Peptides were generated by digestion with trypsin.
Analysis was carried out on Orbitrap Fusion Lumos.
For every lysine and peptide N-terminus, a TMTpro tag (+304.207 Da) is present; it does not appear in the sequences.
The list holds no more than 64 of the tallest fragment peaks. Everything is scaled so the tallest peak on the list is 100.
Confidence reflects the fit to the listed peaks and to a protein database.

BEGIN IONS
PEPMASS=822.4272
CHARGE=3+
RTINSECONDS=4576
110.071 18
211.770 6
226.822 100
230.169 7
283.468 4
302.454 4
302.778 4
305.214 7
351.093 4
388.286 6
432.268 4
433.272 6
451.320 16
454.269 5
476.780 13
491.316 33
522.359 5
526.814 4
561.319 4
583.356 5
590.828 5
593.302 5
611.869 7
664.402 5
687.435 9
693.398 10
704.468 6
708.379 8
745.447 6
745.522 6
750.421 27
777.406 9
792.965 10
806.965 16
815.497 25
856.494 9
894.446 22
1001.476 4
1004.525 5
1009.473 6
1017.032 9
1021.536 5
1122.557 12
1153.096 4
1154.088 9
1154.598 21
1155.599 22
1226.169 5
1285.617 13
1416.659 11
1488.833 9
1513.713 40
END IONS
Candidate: SVPVQHPMYIDGQ[Deamidated]FVTWR (near certain)
Chemical formula: C108[13C]7H170N26[15N]2O30S
Precursor mass error: +2.6 ppm
Cleavages seen: 11 of 17
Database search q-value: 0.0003
Precursor neutral mass: 2464.260 Da
Residues whose order the peaks leave open: S1-V2, P3-V4, G12-Q13, V15-R18
Labelled peaks: 561.319: y4 | 708.379: y5 | 894.446: y7 | 1009.473: y8 | 1122.557: y9 | 1285.617: y10 | 1416.659: y11 | 1513.713: y12 | 491.316: b2 | 687.435: b4 | 815.497: b5 | 476.780: b6++ | 590.828: b8++ | 777.406: b11-H2O++ | 110.071: imm H | 305.214: intact tag